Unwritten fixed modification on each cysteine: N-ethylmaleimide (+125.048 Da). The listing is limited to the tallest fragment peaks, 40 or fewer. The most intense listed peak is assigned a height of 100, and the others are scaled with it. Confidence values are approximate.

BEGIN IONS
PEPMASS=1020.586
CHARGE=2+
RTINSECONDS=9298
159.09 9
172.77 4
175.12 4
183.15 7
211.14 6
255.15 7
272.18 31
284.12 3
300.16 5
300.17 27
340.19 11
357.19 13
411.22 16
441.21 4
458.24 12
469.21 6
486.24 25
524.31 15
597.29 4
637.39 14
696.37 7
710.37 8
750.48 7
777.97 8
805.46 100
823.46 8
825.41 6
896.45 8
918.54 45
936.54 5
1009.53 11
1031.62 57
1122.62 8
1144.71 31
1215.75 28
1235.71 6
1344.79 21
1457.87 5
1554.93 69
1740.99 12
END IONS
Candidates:
* WLGEPIEAIIIPSSLFVR	confident
Formula: C98H154N22O25 | Calculated monoisotopic mass: 2039.1455 Da | Matched intensity: 92% | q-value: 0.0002 | Precursor neutral mass: 2039.157 Da
Identified fragments:
* 159.09 = immonium W
* 175.12 = y1
* 183.15 = int PI-CO
* 211.14 = int PI
* 272.18 = a2
* 284.12 = int GEP
* 300.16 = int LGE
* 300.17 = b2
* 340.19 = int EPI
* 357.19 = b3
* 411.22 = int PIEA
* 458.24 = a4
* 486.24 = b4
* 524.31 = int PIEAI
* 637.39 = int PIEAII
* 696.37 = b6
* 777.97 = y14++
* 805.46 = y7
* 825.41 = b7
* 896.45 = b8
* 918.54 = y8
* 1009.53 = b9
* 1031.62 = y9
* 1122.62 = b10
* 1144.71 = y10
* 1215.75 = y11
* 1235.71 = b11
* 1344.79 = y12
* 1457.87 = y13
* 1554.93 = y14
* 1740.99 = y16

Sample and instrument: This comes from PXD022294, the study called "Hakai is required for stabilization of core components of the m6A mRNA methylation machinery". Sample origin: Drosophila melanogaster. The sample: strain: S2R+; material: cells; silac mix: Hakai knockdown (heavy) vs lacZ control knockdown (light), forward. Peptides were generated by digestion with trypsin. The mass spectrometer used was Q Exactive Plus, with HCD as the fragmentation method.